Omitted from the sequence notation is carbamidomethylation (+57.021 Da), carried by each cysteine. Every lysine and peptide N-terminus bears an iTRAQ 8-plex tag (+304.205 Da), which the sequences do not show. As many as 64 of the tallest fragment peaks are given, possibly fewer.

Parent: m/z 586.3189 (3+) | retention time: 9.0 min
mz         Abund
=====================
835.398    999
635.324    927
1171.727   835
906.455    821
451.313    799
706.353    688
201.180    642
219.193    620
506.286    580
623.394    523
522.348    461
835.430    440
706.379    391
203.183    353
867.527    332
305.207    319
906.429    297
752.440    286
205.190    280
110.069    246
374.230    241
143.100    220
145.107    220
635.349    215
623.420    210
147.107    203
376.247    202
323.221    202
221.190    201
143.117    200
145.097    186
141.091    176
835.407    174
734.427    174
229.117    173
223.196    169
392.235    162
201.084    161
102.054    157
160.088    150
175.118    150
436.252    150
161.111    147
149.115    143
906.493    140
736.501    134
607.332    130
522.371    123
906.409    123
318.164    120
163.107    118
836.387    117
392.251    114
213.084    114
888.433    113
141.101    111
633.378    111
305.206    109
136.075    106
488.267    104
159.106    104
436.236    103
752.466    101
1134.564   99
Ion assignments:
- y1+, 451.31
- y2+, 522.35
- y3+, 623.39
- y4+, 752.44
- b1+, 392.25
- b2+, 506.29
- b3+, 635.32
- b4+, 706.38
- b5+, 835.41
- b6+, 906.46
- b8+, 1134.56
- y4-H2O+, 734.43
- b6-H2O+, 888.43
- a3+, 607.33
- imm(E), 102.05
Putative peptide: SNEAEAVETAK [very strong]
Modifications: only the fixed ones
Elemental formula: C60[13C]14H125N19[15N]2O27
Mass error: -6.6 ppm
Matched intensity: 33%
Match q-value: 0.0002
Neutral mass: 1755.935 Da
Stretches of unproven order: none

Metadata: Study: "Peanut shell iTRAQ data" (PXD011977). Taxonomy: Arachis hypogaea. Digestion: trypsin. MS used: TripleTOF 5600.